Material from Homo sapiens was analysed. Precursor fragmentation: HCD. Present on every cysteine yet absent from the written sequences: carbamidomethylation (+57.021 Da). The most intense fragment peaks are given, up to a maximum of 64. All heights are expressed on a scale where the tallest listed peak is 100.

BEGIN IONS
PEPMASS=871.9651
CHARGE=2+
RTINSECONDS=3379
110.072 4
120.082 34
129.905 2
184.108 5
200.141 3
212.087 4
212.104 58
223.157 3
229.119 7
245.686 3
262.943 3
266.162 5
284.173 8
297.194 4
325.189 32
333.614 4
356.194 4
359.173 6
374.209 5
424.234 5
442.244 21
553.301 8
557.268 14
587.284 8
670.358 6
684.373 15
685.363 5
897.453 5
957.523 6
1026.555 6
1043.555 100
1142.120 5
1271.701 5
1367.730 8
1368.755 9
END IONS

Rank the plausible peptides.
LDFPNLPYLIDGTHK - very strong, 99%

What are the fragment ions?
110.072 [Imm-H]; 120.082 [Imm-F]; 184.108 [int(PN-CO)]; 212.104 [int(PN)]; 229.119 [b2]; 266.162 [y2-H2O]; 284.173 [y2]; 325.189 [int(PNL)]; 359.173 [int(FPN)]; 374.209 [int(LPY)]; 424.234 [y4-H2O]; 442.244 [y4]; 557.268 [y5]; 587.284 [b5]; 670.358 [y6]; 684.373 [y12^2]; 1043.555 [y9]; 1367.730 [y12]

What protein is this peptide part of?
Glutathione S-transferase Mu 2 (GSTM2, P28161), residues 55 to 69.

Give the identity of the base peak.
The ion y9 accounts for m/z 1043.555: the last 9 residues (PYLIDGTHK), charge 1+.

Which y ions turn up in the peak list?
y2, y4, y5, y6, y9 and y12.